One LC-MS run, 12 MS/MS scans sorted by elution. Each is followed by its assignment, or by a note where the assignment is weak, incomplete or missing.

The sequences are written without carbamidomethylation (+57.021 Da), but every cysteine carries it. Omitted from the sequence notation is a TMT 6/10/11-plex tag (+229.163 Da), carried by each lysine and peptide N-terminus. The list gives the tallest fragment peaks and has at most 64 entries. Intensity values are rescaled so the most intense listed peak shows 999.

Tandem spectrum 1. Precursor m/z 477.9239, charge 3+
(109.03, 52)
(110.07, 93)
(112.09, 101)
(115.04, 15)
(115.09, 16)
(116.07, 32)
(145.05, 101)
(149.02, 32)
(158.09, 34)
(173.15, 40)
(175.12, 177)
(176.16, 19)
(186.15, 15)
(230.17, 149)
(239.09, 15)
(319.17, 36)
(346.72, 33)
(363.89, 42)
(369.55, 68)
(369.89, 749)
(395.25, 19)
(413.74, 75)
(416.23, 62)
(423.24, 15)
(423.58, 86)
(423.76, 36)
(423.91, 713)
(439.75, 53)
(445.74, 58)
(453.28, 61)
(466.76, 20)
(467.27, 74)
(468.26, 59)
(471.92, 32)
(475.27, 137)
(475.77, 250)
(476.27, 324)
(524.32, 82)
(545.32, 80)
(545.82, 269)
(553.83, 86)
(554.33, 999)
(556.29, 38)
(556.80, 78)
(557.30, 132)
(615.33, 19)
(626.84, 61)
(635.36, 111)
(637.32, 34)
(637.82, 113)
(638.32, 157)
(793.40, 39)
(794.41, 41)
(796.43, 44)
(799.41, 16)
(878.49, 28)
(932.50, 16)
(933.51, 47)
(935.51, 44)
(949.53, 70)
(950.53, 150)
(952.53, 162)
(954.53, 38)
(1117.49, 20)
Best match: unknown
Precursor neutral mass: 1430.750 Da

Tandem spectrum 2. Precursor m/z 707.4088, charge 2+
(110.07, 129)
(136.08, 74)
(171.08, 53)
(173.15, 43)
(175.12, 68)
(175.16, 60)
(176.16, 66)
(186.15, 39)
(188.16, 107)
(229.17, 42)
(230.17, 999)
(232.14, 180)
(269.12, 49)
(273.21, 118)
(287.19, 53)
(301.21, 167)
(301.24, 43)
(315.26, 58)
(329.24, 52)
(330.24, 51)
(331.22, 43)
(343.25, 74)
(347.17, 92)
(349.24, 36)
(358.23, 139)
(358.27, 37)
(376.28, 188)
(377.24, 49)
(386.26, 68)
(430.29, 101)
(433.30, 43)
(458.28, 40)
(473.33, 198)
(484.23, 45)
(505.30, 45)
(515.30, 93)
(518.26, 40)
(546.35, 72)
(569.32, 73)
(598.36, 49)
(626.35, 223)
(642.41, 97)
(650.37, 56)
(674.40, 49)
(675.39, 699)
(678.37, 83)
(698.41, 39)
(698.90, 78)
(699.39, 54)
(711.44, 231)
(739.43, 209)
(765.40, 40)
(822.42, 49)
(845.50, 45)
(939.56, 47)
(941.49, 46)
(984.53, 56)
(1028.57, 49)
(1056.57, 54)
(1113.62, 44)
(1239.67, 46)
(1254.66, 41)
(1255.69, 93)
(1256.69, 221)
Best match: LSPNGGGEPK [0.70]; else anything else [0.30]
Precursor neutral mass: 1412.803 Da
Assigned peaks:
ion	m/z
tag ion	230.17
a1	315.26
b1	343.25
y1-18	358.27
y1	376.28
b2	430.29
y2	473.33
b5	698.41
p-17^2	698.90
y5-17	699.39
b8	941.49
y8	984.53

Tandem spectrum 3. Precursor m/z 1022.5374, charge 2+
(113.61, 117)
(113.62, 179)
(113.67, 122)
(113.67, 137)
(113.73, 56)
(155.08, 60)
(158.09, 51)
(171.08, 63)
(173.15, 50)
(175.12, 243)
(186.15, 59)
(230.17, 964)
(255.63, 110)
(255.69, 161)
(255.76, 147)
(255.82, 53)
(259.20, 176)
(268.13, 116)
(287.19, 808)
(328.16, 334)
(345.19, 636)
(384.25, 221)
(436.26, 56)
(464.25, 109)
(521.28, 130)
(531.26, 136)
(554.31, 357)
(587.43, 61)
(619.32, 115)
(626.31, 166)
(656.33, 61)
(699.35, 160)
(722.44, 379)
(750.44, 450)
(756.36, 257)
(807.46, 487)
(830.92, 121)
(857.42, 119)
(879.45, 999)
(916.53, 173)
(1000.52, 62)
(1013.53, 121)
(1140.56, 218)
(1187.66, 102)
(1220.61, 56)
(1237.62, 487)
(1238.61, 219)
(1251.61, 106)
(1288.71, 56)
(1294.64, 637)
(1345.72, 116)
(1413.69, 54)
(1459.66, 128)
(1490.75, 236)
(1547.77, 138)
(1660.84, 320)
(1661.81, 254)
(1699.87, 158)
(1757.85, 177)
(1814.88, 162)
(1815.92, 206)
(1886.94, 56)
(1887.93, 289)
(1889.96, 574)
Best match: GPP(+15.99)GPVGPP(+15.99)GLTGPAGEP(+15.99)GR [0.75]; else anything else [0.25]
Precursor neutral mass: 2043.060 Da
Assigned peaks:
ion	m/z
GP internal	155.08
y1-17	158.09
P(+15.99)G internal	171.08
y1	175.12
tag ion	230.17
a1	259.20
PP(+15.99)G internal	268.13
b1	287.19
y3-17	328.16
y3	345.19
b2	384.25
PP(+15.99)GPV internal	464.25
PP(+15.99)GPVG internal	521.28
y5	531.26
b4	554.31
y13^2	619.32
y7	699.35
a6	722.44
b6	750.44
y8	756.36
b7	807.46
y18^2	830.92
y9	857.42
y19^2	879.45
p-18^2	1013.53
y12	1140.56
b11	1187.66
y13-17	1220.61
y13	1237.62
b12	1288.71
y14	1294.64
b13	1345.72
y16	1490.75
y17	1547.77
y18	1660.84
b17	1699.87
y19	1757.85

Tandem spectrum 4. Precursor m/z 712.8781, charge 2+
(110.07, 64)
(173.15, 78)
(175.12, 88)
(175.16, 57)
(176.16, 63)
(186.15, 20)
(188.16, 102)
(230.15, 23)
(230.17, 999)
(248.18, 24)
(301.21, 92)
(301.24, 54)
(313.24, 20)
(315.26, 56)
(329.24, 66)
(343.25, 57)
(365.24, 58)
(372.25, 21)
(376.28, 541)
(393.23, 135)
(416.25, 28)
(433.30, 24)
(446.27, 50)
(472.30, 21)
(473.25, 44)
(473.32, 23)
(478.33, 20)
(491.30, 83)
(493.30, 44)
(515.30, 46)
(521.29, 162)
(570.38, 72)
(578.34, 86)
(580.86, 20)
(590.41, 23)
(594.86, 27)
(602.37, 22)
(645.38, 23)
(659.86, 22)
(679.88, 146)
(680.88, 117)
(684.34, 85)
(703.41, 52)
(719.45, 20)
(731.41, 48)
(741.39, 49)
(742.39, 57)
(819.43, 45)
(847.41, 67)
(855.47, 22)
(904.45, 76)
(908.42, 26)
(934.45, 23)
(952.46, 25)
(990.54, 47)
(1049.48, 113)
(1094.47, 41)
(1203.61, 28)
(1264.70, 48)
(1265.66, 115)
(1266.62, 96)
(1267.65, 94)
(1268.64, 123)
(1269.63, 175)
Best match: YQYYSN(+0.98)K [0.99]
Modifications: deamidation on N6
Chemical formula: C61[13C]8H99N11[15N]2O19
Mass error: +1.9 ppm
Precursor neutral mass: 1423.742 Da
Assigned peaks:
ion	m/z
tag ion	230.17
a1	365.24
y1	376.28
b1	393.23
y2	491.30
a2	493.30
b2	521.29
y3	578.34
y4	741.39
a4	819.43
b4	847.41
y5	904.45
b5	934.45
b6	1049.48

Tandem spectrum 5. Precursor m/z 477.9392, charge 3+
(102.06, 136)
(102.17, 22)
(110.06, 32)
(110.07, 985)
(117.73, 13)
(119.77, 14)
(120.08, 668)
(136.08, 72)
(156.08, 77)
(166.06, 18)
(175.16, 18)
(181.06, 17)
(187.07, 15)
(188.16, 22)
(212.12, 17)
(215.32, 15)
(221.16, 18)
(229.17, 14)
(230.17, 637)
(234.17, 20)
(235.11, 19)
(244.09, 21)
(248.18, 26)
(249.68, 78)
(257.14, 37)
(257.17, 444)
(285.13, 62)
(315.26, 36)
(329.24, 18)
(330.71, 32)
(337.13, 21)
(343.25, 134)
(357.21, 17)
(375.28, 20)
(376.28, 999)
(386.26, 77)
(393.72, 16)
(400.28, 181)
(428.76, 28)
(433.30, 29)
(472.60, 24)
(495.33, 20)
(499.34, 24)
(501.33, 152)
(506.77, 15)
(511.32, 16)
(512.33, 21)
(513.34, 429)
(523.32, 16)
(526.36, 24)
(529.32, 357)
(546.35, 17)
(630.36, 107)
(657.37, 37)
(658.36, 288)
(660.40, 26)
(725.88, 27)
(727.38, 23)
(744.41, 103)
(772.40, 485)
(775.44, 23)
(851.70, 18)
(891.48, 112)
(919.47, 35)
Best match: LGEQN(+0.98)FHK [0.85]; else LGEQ(+0.98)NFHK [0.10]
The peaks do not settle the modification site.
Modifications: deamidation on N5
Chemical formula: C59[13C]8H104N14[15N]2O18
Mass error: +2.4 ppm
Precursor neutral mass: 1430.796 Da
Assigned peaks (top candidate):
ion	m/z
imm E	102.06
imm H	110.07
imm F	120.08
GE internal	187.07
tag ion	230.17
QN(+0.98) internal	244.09
y2^2	257.17
FH internal	285.13
a1	315.26
y3^2	330.71
b1	343.25
y1	376.28
b2	400.28
y2-18	495.33
a3	501.33
y2	513.34
b3	529.32
b4	657.37
y3	660.40
a5	744.41
b5	772.40
y4	775.44
a6	891.48
b6	919.47

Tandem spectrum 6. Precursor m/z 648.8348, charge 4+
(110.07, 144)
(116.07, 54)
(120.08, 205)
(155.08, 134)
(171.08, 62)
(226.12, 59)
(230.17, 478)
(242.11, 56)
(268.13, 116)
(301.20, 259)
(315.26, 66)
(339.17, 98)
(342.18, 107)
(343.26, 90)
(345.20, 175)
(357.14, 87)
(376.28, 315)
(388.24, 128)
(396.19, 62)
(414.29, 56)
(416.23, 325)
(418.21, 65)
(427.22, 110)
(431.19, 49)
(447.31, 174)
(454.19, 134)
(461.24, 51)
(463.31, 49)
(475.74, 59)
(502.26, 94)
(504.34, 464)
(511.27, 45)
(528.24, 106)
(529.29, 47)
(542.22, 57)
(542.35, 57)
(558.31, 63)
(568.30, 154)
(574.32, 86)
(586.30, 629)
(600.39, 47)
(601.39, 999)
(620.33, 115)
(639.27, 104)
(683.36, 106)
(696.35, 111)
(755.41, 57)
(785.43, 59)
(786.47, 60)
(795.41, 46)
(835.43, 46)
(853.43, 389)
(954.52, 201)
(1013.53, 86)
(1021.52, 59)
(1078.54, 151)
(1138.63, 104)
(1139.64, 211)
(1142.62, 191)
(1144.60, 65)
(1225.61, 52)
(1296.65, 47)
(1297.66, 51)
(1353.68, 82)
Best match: GEP(+15.99)GPP(+15.99)GPAGFAGPP(+15.99)GADGQPGAK [0.70]; else anything else [0.30]
Precursor neutral mass: 2591.310 Da
Assigned peaks:
ion	m/z
imm F	120.08
GP internal	155.08
P(+15.99)G internal	171.08
QP internal	226.12
tag ion	230.17
P(+15.99)GA internal	242.11
P(+15.99)GP internal	268.13
y4^2	301.20
P(+15.99)GPA internal	339.17
P(+15.99)GAD internal	357.14
y1	376.28
a2	388.24
P(+15.99)GPAG internal	396.19
b2	416.23
y2	447.31
PP(+15.99)GAD internal	454.19
y3	504.34
b3	529.29
P(+15.99)GADGQ internal	542.22
a4	558.31
b4-18	568.30
b4	586.30
y4	601.39
y11^2	620.33
b5	683.36
y6	786.47
b7	853.43
y8-18	954.52
b9	1021.52
b10	1078.54
b11	1225.61
b12	1296.65
b12 13C	1297.66
b13	1353.68

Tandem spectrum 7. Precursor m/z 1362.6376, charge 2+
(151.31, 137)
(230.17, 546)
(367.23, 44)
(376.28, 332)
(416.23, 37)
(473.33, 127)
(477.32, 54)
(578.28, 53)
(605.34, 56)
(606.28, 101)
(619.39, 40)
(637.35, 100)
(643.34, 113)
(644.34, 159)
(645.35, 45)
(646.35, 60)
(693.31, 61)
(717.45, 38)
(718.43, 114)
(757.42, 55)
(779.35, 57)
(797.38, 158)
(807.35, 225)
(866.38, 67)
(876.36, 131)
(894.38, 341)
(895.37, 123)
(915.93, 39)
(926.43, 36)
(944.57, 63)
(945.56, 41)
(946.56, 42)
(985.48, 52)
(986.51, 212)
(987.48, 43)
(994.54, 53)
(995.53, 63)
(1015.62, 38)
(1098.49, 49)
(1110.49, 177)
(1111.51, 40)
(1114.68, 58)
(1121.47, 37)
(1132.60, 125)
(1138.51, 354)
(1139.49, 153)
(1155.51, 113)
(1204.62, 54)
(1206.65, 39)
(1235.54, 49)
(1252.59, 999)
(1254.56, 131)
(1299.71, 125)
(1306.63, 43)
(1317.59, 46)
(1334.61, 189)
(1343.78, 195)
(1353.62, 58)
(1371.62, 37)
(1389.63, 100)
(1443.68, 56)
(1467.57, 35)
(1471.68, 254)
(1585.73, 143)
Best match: SCESNSPFPVHPGTAECCTK isolated at M+1 [0.99]
Modifications: only the fixed ones
Chemical formula: C108[13C]8H181N29[15N]2O38S3
Precursor neutral mass: 2723.261 Da (M+1 peak)
Assigned peaks:
ion	m/z
tag ion	230.17
y1	376.28
y2	477.32
a3	578.28
b3	606.28
y3	637.35
b4	693.31
a5	779.35
y4	797.38
b5	807.35
a6	866.38
b6-18	876.36
b6	894.38
y5	926.43
y7	1098.49
b8-17	1121.47
b8	1138.51
y8	1155.51
b9	1235.54
y9	1252.59
a10	1306.63
b10-17	1317.59
b10	1334.61
p-17^2	1353.62
y10-18	1371.62
y10	1389.63
a11	1443.68
b11	1471.68

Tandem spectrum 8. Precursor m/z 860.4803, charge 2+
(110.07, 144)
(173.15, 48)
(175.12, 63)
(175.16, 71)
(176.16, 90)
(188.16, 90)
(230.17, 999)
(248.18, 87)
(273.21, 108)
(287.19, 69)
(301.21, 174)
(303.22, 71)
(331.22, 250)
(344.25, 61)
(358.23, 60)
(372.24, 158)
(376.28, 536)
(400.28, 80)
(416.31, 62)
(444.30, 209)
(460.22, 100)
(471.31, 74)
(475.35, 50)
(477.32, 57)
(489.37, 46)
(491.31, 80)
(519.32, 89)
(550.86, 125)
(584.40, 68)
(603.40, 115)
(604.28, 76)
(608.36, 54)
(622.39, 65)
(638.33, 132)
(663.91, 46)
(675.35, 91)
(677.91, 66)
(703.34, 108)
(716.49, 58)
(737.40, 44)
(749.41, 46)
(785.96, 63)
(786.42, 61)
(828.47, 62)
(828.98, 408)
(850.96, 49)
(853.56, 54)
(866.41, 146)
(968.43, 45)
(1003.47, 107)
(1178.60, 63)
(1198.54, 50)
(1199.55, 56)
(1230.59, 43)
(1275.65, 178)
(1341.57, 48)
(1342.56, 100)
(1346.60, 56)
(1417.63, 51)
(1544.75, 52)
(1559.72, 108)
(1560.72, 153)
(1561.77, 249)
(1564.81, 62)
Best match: DDSGVYHINLK isolated at M+1 [0.99]
Modifications: only the fixed ones
Chemical formula: C71[13C]8H125N17[15N]2O23
Precursor neutral mass: 1718.946 Da (M+1 peak)
Assigned peaks:
ion	m/z
imm H	110.07
tag ion	230.17
y1	376.28
b2	460.22
y2	489.37
y3	603.40
b4	604.28
a5	675.35
b5	703.34
y4	716.49
p-18^2	850.96
y5	853.56
b6	866.41
b7	1003.47
b9	1230.59

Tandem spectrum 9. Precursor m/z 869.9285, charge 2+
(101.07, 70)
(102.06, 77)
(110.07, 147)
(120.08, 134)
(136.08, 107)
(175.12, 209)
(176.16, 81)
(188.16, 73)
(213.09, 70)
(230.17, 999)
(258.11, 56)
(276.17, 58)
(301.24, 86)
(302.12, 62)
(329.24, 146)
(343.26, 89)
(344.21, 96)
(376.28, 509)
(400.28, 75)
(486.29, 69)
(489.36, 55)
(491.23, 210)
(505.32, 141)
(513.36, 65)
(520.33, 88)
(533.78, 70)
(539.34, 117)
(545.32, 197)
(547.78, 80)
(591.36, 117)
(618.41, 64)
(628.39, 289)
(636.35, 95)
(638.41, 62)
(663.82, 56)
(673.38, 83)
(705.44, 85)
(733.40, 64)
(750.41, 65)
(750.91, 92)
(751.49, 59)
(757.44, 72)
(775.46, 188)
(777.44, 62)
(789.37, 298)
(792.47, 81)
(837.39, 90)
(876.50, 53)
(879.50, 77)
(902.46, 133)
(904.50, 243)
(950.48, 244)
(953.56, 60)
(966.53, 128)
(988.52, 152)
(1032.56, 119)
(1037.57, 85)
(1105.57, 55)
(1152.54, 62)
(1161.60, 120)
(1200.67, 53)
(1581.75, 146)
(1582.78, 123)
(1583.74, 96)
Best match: NGWSDLPICYER [0.75]; else anything else [0.25]
Precursor neutral mass: 1737.842 Da
Assigned peaks:
ion	m/z
imm E	102.06
imm Y	136.08
y1	175.12
tag ion	230.17
b1	344.21
b5	789.37
y6	837.39
b6	902.46
y7	950.48
y9	1152.54

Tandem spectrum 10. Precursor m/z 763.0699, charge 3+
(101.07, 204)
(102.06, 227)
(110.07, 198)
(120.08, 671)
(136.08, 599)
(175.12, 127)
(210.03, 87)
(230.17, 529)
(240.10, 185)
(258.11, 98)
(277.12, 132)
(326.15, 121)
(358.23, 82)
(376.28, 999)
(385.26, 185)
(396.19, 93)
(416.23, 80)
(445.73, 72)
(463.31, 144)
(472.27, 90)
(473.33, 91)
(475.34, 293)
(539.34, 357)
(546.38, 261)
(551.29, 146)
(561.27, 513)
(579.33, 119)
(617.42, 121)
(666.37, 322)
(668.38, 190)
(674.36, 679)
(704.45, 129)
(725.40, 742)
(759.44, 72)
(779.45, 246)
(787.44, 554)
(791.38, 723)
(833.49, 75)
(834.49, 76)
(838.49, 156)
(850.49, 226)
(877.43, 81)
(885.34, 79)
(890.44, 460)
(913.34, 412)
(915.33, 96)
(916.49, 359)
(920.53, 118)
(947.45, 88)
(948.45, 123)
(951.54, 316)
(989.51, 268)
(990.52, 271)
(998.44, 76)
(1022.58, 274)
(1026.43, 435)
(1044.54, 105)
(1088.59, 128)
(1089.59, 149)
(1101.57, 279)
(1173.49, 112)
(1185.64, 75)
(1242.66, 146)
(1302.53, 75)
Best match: SEDLLEQGYATALSGHPLR isolated at M+1 [0.99]
Modifications: only the fixed ones
Chemical formula: C97[13C]4H161N26[15N]O33
Precursor neutral mass: 2286.188 Da (M+1 peak)
Assigned peaks:
ion	m/z
imm Q	101.07
imm E	102.06
imm H	110.07
imm Y	136.08
y1	175.12
tag ion	230.17
y3	385.26
b3	561.27
y5	579.33
y6	666.37
b4	674.36
a5	759.44
y7	779.45
b5	787.44
y8	850.49
b6	916.49
y9	951.54
y10	1022.58
b7	1044.54
b8	1101.57
y11	1185.64
y12	1242.66

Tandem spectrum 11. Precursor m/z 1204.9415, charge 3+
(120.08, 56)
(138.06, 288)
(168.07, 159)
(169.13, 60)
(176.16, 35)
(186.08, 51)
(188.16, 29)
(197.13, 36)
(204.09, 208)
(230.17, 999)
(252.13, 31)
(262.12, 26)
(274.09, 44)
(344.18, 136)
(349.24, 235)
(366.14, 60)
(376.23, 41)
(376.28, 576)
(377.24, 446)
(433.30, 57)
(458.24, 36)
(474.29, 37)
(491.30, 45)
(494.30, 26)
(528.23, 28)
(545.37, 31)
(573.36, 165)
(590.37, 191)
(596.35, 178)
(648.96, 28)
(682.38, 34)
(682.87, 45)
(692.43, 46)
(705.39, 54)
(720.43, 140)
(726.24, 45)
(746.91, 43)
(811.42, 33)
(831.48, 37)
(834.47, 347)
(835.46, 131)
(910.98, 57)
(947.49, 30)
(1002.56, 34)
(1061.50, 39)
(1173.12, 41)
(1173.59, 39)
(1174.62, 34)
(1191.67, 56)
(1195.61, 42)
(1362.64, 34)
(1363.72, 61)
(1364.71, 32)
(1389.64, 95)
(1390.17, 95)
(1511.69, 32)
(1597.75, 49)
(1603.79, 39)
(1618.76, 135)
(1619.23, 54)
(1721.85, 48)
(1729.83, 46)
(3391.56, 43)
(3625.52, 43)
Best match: FPVFNPATEEELCQVEEGDKEDVDK isolated at M+1 [0.80]; else FPVFNPATEEELCQ(+0.98)VEEGDKEDVDK [0.15]
Either deamidation, or the instrument picked a heavier isotope.
Precursor neutral mass: 3611.803 Da (M+1 peak)
Assigned peaks (top candidate):
ion	m/z
imm F	120.08
PV-28 internal	169.13
PV internal	197.13
tag ion	230.17
FN internal	262.12
a1	349.24
y1	376.28
b1	377.24
PVFN internal	458.24
b2	474.29
y2	491.30
a3	545.37
b3	573.36
y3	590.37
y6^2	596.35
y8^2	682.38
a4	692.43
y4	705.39
b4	720.43
y9^2	746.91
y10^2	811.42
b5	834.47
b7	1002.56
y8	1363.72
y22-17^2	1511.69
b24^2	1618.76

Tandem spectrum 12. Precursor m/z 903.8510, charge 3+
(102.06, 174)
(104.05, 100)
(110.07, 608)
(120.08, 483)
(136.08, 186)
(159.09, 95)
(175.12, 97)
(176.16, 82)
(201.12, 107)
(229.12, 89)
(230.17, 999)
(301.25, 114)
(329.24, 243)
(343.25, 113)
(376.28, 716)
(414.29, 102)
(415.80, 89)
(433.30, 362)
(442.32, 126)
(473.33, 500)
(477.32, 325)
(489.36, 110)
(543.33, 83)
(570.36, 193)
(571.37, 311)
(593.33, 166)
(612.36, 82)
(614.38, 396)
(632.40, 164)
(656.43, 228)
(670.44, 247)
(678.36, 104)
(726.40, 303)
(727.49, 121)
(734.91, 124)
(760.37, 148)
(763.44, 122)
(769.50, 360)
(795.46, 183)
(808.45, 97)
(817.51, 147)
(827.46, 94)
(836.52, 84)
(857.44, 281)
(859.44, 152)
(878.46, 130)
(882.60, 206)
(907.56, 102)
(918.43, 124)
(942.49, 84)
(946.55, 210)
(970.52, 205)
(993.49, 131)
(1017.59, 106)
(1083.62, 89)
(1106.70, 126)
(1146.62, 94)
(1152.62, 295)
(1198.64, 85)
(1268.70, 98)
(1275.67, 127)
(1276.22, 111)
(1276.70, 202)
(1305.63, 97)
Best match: VIEVFEAEEVEVFEKPK isolated at M+1 [0.99]
Modifications: only the fixed ones
Chemical formula: C118[13C]12H205N22[15N]3O36
Precursor neutral mass: 2708.531 Da (M+1 peak)
Assigned peaks:
ion	m/z
imm E	102.06
imm F	120.08
tag ion	230.17
a1	301.25
b1	329.24
y1	376.28
y3^2	415.80
b2	442.32
y2	473.33
b3	571.37
b4	670.44
b5	817.51
b6	946.55
b7	1017.59
y5	1106.70
b8	1146.62
b9	1275.67

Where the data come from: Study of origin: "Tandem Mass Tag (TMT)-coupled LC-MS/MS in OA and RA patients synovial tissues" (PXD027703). Organism: Homo sapiens. Quantitative proteomics comparing synovial tissue from rheumatoid arthritis and osteoarthritis patients undergoing joint replacement. Patient samples were pooled into three groups per disease, TMT-labelled, combined into one multiplex and fractionated by high pH reversed phase; each run is one fraction of the mixed sample. Experimental condition: run type: fraction series; material: synovial tissue; mixed groups: rheumatoid arthritis pools and osteoarthritis pools; extract: high pH reversed-phase peptide fraction. The digest was prepared with trypsin. Instrument: Q Exactive (fragmentation by HCD).